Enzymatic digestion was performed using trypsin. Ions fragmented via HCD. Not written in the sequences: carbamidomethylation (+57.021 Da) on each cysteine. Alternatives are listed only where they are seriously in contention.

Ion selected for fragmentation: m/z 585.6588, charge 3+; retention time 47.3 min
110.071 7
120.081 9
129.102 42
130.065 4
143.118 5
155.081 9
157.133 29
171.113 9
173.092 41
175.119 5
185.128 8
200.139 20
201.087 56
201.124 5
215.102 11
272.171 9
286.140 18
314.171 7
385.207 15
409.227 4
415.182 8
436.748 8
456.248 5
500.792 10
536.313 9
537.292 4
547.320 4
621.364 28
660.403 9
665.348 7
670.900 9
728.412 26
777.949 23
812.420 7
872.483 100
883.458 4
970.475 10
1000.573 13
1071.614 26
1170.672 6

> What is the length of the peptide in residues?
The peptide is 17 residues long.

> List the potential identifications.
AEVDVAVAKPDLTSALR (firm, 99%)

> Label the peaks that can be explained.
VA-CO internal 143.12, AL-CO internal 157.13, VA internal 171.11, a(2) 173.09, y(1) 175.12, AL internal 185.13, AK internal 200.14, b(2) 201.09, VD internal 215.10, DVA internal 286.14, VDV internal 314.17, VDVA internal 385.21, b(4) 415.18, y(8) 2+ 436.75, y(9) 2+ 500.79, y(10) 2+ 536.31, y(5) 547.32, y(12) 2+ 621.36, y(6) 660.40, y(13) 2+ 670.90, y(14) 2+ 728.41, y(15) 2+ 777.95, y(8) 872.48, y(9) 1000.57, y(10) 1071.61

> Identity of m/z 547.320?
The ion observed at m/z 547.320 is y(5). It represents the last 5 residues (TSALR), charge 1+.